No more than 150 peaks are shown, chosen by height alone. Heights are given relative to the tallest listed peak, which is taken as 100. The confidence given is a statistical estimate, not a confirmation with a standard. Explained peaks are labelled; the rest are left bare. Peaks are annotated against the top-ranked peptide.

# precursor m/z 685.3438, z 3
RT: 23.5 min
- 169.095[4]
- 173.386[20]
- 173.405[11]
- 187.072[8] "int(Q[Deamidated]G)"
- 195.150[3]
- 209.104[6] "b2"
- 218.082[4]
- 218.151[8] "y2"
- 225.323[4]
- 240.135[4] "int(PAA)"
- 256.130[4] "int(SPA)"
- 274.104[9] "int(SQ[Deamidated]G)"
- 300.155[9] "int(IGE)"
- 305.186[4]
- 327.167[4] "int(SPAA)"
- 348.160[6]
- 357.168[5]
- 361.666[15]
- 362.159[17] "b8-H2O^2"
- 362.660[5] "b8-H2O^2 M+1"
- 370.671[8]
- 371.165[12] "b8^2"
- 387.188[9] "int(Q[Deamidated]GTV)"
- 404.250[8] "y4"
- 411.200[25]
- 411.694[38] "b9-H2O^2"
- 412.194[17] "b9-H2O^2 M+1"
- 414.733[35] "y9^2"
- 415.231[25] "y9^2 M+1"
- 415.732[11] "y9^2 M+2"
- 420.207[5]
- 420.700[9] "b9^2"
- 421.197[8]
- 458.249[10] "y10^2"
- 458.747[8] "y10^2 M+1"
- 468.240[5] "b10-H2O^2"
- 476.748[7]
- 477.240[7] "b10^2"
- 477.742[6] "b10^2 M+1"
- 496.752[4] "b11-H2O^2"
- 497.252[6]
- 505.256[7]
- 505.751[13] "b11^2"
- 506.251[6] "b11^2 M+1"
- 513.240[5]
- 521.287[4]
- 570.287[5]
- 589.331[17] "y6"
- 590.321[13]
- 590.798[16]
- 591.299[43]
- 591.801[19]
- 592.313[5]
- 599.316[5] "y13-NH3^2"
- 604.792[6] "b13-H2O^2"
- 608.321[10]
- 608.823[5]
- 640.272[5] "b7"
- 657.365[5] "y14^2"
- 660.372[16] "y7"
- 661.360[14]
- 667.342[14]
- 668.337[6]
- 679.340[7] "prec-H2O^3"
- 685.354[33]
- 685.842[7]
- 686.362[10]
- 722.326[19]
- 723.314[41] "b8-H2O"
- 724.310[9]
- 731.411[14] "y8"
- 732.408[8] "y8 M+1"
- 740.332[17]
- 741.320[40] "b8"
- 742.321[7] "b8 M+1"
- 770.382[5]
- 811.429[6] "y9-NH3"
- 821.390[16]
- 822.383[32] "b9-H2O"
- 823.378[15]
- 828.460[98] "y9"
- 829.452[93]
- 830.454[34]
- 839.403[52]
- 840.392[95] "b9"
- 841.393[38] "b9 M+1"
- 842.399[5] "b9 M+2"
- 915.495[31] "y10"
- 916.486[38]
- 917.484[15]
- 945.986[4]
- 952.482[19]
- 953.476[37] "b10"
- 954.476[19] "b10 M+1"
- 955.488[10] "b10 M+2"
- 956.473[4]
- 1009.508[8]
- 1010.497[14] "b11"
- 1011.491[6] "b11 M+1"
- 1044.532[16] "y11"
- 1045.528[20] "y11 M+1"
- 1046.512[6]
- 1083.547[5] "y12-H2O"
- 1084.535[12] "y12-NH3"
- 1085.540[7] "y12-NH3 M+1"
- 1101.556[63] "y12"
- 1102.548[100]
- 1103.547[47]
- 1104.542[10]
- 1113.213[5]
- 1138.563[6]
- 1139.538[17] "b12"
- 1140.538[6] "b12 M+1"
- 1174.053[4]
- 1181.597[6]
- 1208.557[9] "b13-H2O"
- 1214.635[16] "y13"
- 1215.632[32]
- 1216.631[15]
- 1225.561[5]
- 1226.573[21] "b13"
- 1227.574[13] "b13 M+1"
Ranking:
1. HASASQ[Deamidated]GTVIGESPAAGQSVAK, probability 95%
PTMs: deamidation on Q6
Calculated monoisotopic mass: 2053.0076 Da
Explained intensity: 53%
Backbone bonds with an ion: 13 of 21
Protein match: non-specific serine/threonine protein kinase (pknB1, A0A0D8FTE6)
Taxon: Ferrimicrobium acidiphilum

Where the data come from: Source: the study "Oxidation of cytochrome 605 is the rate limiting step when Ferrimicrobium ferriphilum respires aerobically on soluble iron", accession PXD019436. Taxonomy: Ferrimicrobium acidiphilum DSM 19497. The sample: run type: fraction series; strain: DSM 19497; material: cells; fraction: basic reverse phase fraction 04. The sample was digested using trypsin. Acquisition details: instrument Orbitrap Fusion, fragmentation HCD.